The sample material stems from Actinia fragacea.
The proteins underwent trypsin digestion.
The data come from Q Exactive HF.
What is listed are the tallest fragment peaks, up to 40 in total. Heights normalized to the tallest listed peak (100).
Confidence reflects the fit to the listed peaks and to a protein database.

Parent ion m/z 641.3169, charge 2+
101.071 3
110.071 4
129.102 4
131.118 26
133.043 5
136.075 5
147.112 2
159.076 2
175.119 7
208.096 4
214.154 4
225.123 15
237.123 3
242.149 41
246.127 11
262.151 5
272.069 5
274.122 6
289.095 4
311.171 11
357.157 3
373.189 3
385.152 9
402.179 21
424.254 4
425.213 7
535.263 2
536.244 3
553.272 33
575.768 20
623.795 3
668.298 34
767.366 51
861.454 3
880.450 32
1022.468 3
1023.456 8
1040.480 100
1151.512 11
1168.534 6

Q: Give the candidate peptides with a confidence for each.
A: IQC(+57.02)IVDQYSR [0.99]

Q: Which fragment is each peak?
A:
- Imm-Q, 101.071
- Imm-C(cam), 133.043
- Imm-Y, 136.075
- y1, 175.119
- a2, 214.154
- b2-NH3, 225.123
- b2, 242.149
- C(+57.02)I-CO internal, 246.127
- y2, 262.151
- C(+57.02)I internal, 274.122
- QC(+57.02) internal, 289.095
- C(+57.02)IV internal, 373.189
- b3-NH3, 385.152
- b3, 402.179
- y3, 425.213
- y4-H2O, 535.263
- y4-NH3, 536.244
- y4, 553.272
- y9-H2O++, 575.768
- y5, 668.298
- y6, 767.366
- y7, 880.450
- y8-H2O, 1022.468
- y8-NH3, 1023.456
- y8, 1040.480
- y9-NH3, 1151.512
- y9, 1168.534

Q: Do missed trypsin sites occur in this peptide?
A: None were missed.

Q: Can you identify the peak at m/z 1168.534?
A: m/z 1168.534 is assigned as y9, that is, the last 9 residues (QCIVDQYSR), charge 1+.

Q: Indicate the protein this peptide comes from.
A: Endothelin-converting enzyme 1-like (LOC116294768, A0A6P8HST7, Actinia tenebrosa), residues 604 to 613.